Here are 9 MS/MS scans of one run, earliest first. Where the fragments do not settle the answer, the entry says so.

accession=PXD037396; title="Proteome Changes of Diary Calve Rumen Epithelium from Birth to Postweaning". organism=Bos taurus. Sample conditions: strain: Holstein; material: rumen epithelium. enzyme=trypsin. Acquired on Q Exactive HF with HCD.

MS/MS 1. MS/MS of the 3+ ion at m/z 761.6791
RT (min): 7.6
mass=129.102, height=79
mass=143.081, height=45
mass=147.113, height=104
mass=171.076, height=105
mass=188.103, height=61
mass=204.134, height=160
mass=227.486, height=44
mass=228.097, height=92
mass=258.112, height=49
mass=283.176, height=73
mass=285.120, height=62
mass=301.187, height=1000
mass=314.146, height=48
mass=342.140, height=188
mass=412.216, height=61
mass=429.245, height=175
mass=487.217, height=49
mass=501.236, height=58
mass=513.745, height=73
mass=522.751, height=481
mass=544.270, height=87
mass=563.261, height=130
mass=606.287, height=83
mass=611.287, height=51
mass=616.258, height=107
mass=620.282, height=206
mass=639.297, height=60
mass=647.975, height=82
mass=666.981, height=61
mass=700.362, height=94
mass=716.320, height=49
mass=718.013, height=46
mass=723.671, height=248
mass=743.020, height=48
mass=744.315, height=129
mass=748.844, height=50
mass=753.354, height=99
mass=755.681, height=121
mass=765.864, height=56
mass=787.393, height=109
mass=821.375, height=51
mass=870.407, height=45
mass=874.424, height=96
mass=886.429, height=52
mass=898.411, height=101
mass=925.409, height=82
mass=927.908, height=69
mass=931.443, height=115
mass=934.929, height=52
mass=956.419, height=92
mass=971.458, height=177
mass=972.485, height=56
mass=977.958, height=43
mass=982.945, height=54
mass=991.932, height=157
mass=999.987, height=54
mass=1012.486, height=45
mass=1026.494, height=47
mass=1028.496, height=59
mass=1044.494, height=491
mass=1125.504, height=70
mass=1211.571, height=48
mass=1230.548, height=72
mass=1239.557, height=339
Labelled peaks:
- 129.102: y1-H2O
- 143.081: int(GP[Oxidation]-CO)
- 147.113: y1
- 171.076: int(GP[Oxidation])
- 204.134: y2
- 228.097: b3
- 283.176: y3-H2O
- 285.120: b4
- 301.187: y3
- 314.146: a5
- 342.140: b5
- 412.216: y5-NH3
- 429.245: y5
- 513.745: y12-H2O^2
- 522.751: y12^2
- 544.270: y6
- 620.282: b14^2
- 700.362: y8
- 723.671: y24^3
- 753.354: b9
- 755.681: parent-H2O^3
- 765.864: y17^2
- 787.393: y9
- 874.424: y10
- 886.429: y19^2
- 925.409: b11
- 927.908: b21^2
- 931.443: y11
- 956.419: b22^2
- 971.458: y21^2
- 991.932: b23^2
- 1026.494: y12-H2O
- 1044.494: y12
- 1211.571: a14
- 1230.548: y14
- 1239.557: b14
Proposed sequence: GGP[Oxidation]GGP[Oxidation]GP[Oxidation]KGDKGEP[Oxidation]GSSGVDGAPGK
Reliability: 40%
Alternative assignments: none
Precursor neutral mass: 2282.015 Da

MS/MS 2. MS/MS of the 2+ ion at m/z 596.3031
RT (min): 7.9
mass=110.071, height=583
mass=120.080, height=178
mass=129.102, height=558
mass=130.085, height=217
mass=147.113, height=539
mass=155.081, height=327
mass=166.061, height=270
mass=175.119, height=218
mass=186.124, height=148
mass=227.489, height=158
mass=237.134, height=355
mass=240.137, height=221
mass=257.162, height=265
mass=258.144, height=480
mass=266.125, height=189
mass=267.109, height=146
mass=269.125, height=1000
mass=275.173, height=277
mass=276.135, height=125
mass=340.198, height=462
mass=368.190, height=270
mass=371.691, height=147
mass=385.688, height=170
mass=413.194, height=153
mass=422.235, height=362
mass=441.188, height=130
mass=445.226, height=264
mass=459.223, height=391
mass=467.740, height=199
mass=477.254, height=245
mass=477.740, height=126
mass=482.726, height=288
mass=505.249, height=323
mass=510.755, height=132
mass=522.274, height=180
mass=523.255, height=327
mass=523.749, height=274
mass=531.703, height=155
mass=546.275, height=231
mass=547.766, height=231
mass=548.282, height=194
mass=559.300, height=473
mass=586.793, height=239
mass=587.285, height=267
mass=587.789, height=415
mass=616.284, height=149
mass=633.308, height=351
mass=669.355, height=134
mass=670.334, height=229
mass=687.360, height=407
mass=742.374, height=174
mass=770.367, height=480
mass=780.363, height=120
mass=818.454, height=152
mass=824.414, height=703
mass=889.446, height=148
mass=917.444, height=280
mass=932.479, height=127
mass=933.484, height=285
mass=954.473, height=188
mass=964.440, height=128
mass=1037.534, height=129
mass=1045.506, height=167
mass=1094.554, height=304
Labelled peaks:
- 110.071: immonium H
- 120.080: immonium F
- 129.102: y1-H2O
- 130.085: y1-NH3
- 147.113: y1
- 155.081: b2
- 237.134: int(VH)
- 257.162: y2-H2O
- 258.144: y2-NH3
- 266.125: int(HQ)
- 269.125: b3
- 275.173: y2
- 276.135: int(FQ)
- 340.198: a4
- 368.190: b4
- 385.688: b7^2
- 413.194: int(QHF)
- 422.235: y3
- 459.223: b8^2
- 477.254: a5
- 505.249: b5
- 510.755: y8-NH3^2
- 523.255: b9^2
- 559.300: y4
- 587.789: parent-NH3^2
- 616.284: b6-NH3
- 633.308: b6
- 670.334: y5-NH3
- 687.360: y5
- 742.374: a7
- 770.367: b7
- 824.414: y6
- 889.446: a8
- 917.444: b8
- 1037.534: y8
- 1045.506: b9
- 1094.554: y9
Proposed sequence: PGNVHQHFQK
Reliability: 99%
Alternative assignments: none
Calculated monoisotopic mass: 1190.5945 Da
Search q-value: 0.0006
Precursor neutral mass: 1190.592 Da
Stretches of unproven order: none

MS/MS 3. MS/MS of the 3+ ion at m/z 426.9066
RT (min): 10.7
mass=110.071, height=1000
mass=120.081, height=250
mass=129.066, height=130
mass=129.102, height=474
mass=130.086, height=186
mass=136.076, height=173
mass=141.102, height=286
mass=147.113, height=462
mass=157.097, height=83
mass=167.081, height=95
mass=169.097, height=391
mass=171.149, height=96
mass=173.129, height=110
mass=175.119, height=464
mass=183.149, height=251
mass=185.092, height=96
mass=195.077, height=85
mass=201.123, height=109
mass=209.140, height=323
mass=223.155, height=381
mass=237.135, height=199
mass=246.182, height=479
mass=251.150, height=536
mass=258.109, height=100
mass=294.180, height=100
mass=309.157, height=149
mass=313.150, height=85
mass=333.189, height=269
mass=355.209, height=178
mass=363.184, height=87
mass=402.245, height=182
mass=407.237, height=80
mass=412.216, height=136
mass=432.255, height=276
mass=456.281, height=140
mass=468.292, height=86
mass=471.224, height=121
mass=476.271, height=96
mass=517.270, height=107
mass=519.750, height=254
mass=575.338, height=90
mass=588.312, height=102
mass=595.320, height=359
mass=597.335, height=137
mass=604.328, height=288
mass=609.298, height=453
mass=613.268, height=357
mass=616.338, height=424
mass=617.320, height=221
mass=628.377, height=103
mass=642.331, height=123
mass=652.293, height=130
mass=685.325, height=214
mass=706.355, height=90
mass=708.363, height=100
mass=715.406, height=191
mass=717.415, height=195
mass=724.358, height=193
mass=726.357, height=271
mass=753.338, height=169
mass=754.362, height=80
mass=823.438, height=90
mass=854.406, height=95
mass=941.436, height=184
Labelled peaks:
- 110.071: immonium H
- 129.102: y1-H2O
- 130.086: y1-NH3
- 147.113: y1
- 201.123: y2-NH3
- 355.209: y3
- 412.216: y7^2
- 456.281: b4
- 468.292: y4
- 517.270: y9-H2O^2
- 597.335: y5
- 708.363: y6-H2O
- 823.438: y7
Proposed sequence: KVVEPEEIHAK
Reliability: 99%
Alternative assignments: none
Calculated monoisotopic mass: 1277.6980 Da
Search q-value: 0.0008
Precursor neutral mass: 1277.698 Da
Stretches of unproven order: K1-E4, P5-E6, H9-A10

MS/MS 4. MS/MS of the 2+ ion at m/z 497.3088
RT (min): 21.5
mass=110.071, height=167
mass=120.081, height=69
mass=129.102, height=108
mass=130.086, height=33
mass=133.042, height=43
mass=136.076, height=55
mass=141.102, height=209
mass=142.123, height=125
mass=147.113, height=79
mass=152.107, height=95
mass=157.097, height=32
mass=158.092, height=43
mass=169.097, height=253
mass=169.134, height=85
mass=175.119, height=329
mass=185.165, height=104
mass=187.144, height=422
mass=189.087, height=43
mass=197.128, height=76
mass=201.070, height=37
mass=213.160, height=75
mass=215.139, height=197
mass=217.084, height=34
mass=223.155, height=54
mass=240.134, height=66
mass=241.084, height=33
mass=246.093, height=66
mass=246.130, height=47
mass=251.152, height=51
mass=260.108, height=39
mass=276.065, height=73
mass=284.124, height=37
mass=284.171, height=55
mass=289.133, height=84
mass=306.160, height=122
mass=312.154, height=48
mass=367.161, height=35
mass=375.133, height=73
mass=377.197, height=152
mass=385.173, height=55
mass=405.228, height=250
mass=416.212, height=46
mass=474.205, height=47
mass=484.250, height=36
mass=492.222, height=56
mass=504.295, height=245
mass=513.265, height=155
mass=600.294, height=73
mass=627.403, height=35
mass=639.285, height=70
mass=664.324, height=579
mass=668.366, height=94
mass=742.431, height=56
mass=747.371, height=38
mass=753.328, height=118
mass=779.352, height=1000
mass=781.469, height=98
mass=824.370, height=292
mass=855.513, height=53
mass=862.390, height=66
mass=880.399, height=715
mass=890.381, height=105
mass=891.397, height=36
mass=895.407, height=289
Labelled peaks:
- 110.071: immonium H
- 129.102: y1-H2O
- 130.086: y1-NH3
- 147.113: y1
- 185.165: a2
- 213.160: b2
- 484.250: y4
- 668.366: y6
Proposed sequence: VLIALHEAK
Reliability: 45%
Alternative assignments: none
Precursor neutral mass: 992.603 Da

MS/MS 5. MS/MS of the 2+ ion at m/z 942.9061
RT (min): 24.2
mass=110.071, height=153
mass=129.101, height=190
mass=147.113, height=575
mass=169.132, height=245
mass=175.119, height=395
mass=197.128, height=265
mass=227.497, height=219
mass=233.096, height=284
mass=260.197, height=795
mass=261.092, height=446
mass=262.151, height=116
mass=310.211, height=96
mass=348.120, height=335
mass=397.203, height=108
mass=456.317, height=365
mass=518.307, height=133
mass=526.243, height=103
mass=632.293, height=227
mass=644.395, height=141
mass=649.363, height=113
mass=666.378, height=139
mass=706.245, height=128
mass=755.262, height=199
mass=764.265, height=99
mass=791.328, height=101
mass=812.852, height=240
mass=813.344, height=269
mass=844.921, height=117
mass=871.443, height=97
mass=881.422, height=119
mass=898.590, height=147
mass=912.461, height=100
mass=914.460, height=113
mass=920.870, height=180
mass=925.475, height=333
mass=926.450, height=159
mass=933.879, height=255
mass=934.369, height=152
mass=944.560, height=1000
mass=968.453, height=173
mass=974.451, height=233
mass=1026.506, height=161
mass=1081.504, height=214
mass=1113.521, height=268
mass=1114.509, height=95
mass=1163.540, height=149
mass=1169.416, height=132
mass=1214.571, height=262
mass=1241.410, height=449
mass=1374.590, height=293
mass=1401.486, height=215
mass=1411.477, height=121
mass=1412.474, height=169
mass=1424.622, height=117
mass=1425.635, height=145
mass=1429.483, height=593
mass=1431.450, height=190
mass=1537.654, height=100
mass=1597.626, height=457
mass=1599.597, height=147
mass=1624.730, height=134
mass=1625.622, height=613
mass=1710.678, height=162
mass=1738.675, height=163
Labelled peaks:
- 129.101: y1-H2O
- 147.113: y1
- 169.132: int(PV-CO)
- 197.128: int(PV)
- 233.096: a2
- 260.197: y2
- 261.092: b2
- 310.211: int(PVI)
- 348.120: b3
- 456.317: y4
- 644.395: y6
- 812.852: y15^2
- 933.879: parent-H2O^2
- 1026.506: y10
- 1113.521: y11
- 1214.571: y12
- 1241.410: b11
- 1401.486: a13
- 1411.477: b13-H2O
- 1412.474: b13-H2O iso1
- 1429.483: b13
- 1537.654: y14
- 1624.730: y15
- 1625.622: b15
- 1738.675: b16
Proposed sequence: MESYC[Carbamidomethyl]TSGSTDTSPVIK, carrying a sodium ion in place of a proton (+21.982 Da) at an undetermined site
Reliability: 90%
Alternative assignments: none
Precursor neutral mass: 1883.798 Da

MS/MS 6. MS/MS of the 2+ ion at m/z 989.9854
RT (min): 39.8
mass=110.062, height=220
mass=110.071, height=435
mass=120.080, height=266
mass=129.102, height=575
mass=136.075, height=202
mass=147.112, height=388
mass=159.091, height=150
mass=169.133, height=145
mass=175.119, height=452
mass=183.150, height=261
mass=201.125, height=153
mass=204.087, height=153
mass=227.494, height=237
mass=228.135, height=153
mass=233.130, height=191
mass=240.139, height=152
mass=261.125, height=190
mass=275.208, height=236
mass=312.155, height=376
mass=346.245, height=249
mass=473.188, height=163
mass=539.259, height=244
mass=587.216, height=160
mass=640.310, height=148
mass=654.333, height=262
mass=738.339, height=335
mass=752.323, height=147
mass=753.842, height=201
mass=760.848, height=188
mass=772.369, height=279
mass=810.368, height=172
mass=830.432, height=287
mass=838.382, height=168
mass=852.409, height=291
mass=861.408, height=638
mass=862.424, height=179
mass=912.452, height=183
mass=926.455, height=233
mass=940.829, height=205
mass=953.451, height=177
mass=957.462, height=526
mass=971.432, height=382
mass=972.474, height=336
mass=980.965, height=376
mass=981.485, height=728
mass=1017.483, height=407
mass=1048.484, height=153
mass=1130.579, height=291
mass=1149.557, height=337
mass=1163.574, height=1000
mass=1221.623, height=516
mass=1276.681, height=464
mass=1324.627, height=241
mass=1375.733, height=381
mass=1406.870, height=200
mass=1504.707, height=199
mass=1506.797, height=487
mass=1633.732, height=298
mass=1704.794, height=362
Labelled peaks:
- 129.102: y1-H2O
- 147.112: y1
- 275.208: y2
- 346.245: y3
- 587.216: b6-NH3
- 738.339: y6-NH3
- 852.409: y7
- 981.485: parent-NH3^2
- 1163.574: y10
- 1276.681: y11
- 1375.733: y12
- 1504.707: b14
- 1506.797: y13
- 1633.732: b15
- 1704.794: b16
Proposed sequence: NGDSVMVLPTIPEEEAKK, carrying a sodium ion in place of a proton (+21.982 Da) at an undetermined site
Reliability: 90%
Alternative assignments: none
Precursor neutral mass: 1977.956 Da

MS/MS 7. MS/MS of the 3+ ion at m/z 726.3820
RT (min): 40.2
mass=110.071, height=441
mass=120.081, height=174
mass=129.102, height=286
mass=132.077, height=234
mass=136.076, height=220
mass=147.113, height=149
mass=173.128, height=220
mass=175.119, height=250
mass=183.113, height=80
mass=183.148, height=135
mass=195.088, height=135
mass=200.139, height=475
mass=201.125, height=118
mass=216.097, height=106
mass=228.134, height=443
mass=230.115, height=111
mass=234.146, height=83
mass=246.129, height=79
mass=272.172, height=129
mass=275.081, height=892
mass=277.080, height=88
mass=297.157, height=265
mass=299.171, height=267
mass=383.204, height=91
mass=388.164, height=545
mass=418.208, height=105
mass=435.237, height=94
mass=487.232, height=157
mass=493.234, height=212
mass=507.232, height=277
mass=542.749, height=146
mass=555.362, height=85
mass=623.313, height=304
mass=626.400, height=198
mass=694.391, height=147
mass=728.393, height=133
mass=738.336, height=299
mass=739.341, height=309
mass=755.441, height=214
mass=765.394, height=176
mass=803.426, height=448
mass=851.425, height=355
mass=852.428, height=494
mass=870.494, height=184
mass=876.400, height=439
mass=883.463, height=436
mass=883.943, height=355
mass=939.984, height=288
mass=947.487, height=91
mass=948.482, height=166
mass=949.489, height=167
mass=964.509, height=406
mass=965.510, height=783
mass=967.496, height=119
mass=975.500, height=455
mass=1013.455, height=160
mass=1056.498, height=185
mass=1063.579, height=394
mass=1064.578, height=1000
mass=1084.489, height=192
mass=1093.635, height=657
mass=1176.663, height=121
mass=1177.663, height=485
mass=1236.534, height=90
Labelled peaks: nothing assigned
Proposed sequence: unassigned
Precursor neutral mass: 2176.124 Da

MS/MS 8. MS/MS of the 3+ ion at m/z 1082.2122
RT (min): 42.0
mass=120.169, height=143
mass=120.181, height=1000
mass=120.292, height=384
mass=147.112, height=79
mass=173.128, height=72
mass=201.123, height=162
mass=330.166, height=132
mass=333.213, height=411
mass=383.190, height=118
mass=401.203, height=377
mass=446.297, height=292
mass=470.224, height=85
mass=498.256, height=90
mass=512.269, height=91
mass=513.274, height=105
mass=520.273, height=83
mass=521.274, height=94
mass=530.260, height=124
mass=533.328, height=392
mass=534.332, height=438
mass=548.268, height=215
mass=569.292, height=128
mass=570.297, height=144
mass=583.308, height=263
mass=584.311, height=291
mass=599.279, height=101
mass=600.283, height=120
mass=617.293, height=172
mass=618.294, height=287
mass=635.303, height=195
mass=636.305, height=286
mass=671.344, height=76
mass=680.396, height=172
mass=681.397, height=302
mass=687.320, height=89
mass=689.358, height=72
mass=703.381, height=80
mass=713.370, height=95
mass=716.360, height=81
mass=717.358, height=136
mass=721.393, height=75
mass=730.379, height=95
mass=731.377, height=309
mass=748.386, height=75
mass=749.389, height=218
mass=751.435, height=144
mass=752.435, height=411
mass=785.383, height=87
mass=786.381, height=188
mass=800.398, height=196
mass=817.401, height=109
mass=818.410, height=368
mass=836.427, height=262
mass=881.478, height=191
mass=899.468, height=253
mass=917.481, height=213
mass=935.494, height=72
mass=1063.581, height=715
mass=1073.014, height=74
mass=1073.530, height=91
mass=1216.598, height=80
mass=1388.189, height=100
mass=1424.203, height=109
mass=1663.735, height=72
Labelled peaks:
- 730.379: y13^2
- 1216.598: y24^2
- 1388.189: y28^2
Proposed sequence: GLVQAGTGQGSLSQAGSSPTQDRDTDVLSAALR picked at isotope +1
Reliability: 50%
Alternative assignments: none
Precursor neutral mass: 3243.615 Da (M+1 peak)

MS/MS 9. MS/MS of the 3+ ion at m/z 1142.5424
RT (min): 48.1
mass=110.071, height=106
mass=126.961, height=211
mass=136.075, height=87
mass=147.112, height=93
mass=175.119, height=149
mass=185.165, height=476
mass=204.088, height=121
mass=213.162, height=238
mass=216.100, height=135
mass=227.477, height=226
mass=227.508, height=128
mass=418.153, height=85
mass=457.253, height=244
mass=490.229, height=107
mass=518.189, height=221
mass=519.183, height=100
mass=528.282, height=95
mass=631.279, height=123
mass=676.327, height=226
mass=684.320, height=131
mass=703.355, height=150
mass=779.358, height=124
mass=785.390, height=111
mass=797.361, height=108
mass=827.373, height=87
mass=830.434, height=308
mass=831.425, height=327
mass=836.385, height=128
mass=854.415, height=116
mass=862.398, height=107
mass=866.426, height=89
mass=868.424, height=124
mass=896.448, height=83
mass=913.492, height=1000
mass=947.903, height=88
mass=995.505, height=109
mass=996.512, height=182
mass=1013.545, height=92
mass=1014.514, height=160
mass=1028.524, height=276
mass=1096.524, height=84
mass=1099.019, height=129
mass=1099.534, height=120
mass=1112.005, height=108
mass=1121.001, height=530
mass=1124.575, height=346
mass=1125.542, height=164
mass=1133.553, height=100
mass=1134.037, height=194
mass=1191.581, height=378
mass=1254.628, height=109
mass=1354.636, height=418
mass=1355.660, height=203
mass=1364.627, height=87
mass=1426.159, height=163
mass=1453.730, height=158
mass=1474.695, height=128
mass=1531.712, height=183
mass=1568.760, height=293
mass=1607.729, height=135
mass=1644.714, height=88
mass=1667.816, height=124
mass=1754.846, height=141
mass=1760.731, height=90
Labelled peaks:
- 110.071: immonium H
- 136.075: immonium Y
- 147.112: y1
- 185.165: a2
- 213.162: b2
- 216.100: int(TN)
- 457.253: y8^2
- 490.229: y4
- 703.355: y6
- 779.358: b14^2
- 827.373: b15-NH3^2
- 896.448: y8-NH3
- 913.492: y8
- 1028.524: y9
- 1099.534: b10
- 1191.581: y10
- 1354.636: y11
- 1453.730: y12
- 1568.760: y13
- 1667.816: y14
- 1754.846: y15
Proposed sequence: VITNFNSAHDTDQNLSVDVYYDPLGRPMDK picked at isotope +1
Reliability: 45%
Alternative assignments: VITNFNSAHDTDQN[Deamidated]LSVDVYYDPLGRPMDK [15%]; VITNFN[Deamidated]SAHDTDQNLSVDVYYDPLGRPMDK [15%]; VITNFNSAHDTDQ[Deamidated]NLSVDVYYDPLGRPMDK [10%]
Precursor neutral mass: 3424.605 Da (M+1 peak)